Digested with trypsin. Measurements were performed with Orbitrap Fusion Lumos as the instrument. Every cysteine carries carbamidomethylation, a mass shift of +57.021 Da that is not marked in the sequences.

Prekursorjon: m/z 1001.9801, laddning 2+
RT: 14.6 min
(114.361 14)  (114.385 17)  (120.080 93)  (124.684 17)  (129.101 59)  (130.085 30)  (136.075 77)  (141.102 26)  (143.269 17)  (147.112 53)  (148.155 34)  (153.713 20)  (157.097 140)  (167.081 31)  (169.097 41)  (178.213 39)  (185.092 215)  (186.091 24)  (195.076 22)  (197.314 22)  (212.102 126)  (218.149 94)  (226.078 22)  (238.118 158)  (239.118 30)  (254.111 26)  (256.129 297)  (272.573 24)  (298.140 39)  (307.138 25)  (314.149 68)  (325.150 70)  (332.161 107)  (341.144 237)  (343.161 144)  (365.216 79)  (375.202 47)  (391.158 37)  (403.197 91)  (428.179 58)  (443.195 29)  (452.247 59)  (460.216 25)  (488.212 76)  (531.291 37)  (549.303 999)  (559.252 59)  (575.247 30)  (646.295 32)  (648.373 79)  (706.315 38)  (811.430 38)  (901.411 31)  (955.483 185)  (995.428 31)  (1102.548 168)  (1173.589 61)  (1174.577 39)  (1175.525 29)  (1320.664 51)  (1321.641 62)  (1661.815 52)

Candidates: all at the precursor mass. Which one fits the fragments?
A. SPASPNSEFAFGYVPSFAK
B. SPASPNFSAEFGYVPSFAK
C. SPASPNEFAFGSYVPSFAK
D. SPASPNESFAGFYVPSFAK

Selected: C, SPASPNEFAFGSYVPSFAK.

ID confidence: 99%
Peaks accounted for: 147.112 is y1, 218.149 is y2, 365.216 is y3, 452.247 is y4, 549.303 is y5, 648.373 is y6, 811.430 is y7, 955.483 is y9, 1102.548 is y10, 1173.589 is y11, 1320.664 is y12, 185.092 is b2, 256.129 is b3, 343.161 is b4, 901.411 is b9, 129.101 is y1-18, 130.085 is y1-17, 531.291 is y5-18, 167.081 is b2-18, 238.118 is b3-18, 325.150 is b4-18, 157.097 is a2, 141.102 is PA-28 internal, 169.097 is PA internal, 212.102 is PN internal, 314.149 is PSF-18 internal, 332.161 is PSF internal, 341.144 is PNE internal, 391.158 is NEF internal, 403.197 is PSFA internal, 428.179 is SPNE internal, 488.212 is PNEF internal, 559.252 is PNEFA internal, 706.315 is PNEFAF internal, 120.080 is immonium F, 136.075 is immonium Y